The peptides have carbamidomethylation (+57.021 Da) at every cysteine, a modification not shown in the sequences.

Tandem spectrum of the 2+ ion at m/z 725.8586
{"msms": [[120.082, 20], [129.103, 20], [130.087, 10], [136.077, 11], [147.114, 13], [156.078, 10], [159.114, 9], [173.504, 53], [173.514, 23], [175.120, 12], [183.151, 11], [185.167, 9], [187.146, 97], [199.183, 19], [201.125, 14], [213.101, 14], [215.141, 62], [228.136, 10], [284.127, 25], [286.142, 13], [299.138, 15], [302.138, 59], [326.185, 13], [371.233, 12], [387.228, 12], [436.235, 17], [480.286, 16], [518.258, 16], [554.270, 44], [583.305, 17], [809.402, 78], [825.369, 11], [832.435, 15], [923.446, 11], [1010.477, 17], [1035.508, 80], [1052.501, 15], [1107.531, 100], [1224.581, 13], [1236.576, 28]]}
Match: TIEPSNPEFGFGR (0.99)
Modifications: none; Formula: C65H95N17O21; Monoisotopic mass: 1449.6888 Da; Precursor error: +9.5 ppm; Explained intensity: 50%; Cleavages seen: 8 of 12; From protein: Sulfite reductase [NADPH] subunit beta (MET5, P47169); Protein positions: 372-384; Species: Saccharomyces cerevisiae; Observed mass: 1449.703 Da; Cleavage: one end was not made by the enzyme
Ion assignments:
- 120.082: immonium F
- 175.120: y1
- 187.146: a2
- 215.141: b2
- 299.138: int(PSN)
- 436.235: y4
- 554.270: y10++
- 583.305: y5
- 809.402: y7
- 923.446: y8
- 1010.477: y9
- 1107.531: y10
- 1236.576: y11

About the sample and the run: The sample derives from Saccharomyces cerevisiae. Sample conditions: method: nano C18 LC, Orbitrap Fusion DDA, label-free. The protein sample was treated with trypsin for digestion. Fragmentation = HCD.